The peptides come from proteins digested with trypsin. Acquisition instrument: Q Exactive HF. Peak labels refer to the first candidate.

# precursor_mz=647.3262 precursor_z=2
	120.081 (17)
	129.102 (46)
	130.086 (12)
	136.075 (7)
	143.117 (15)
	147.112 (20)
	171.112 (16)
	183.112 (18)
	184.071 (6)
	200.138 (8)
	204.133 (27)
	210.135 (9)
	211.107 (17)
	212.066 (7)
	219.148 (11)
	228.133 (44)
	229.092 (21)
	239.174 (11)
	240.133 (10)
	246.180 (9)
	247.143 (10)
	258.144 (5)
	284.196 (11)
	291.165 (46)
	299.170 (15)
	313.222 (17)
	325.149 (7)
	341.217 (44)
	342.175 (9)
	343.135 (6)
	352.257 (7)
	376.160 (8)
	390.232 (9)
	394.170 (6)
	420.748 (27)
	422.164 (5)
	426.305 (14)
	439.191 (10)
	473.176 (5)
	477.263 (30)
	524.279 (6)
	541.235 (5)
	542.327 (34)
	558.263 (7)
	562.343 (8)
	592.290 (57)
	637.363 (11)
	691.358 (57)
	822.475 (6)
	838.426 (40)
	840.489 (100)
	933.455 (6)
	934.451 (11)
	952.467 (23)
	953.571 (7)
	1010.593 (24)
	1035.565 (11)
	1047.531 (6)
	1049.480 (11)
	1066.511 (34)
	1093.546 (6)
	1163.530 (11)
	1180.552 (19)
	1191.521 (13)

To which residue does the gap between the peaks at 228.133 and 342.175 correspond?
The separation is 114.042, consistent with asparagine (N) at residue mass 114.043.

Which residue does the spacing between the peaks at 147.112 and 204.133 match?
Measured gap 57.021 versus residue mass 57.021: a match to glycine (G).

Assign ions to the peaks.
- y6, 592.29
- y7, 691.36
- y1-H2O, 129.10
- y3, 291.17
- b2, 228.13
- y8, 838.43
- y10, 1066.51
- y5, 477.26
- y2, 204.13
- y9, 952.47
- int. NN, 229.09
- y1, 147.11
- y11, 1180.55
- Imm-F, 120.08
- b2-NH3, 211.11
- y1-NH3, 130.09
- y9-H2O, 934.45
- y10-NH3, 1049.48
- int. FV-CO, 219.15
- y11-NH3, 1163.53
- b4-NH3, 439.19
- int. FV, 247.14
- b3, 342.18
- y4, 390.23
- a2, 200.14
- int. NNF, 376.16
- b3-NH3, 325.15
- int. NNN, 343.14

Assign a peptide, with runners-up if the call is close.
1) INNNFVDSVSGK: 0.99

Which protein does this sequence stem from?
Aldehyde dehydrogenase, mitochondrial-like (LOC116289167, A0A6P8H691, Actinia tenebrosa), residues 48 to 59.

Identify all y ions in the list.
y1, y2, y3, y4, y5, y6, y7, y8, y9, y10 and y11.

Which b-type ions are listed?
b2 and b3.

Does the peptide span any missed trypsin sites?
None present.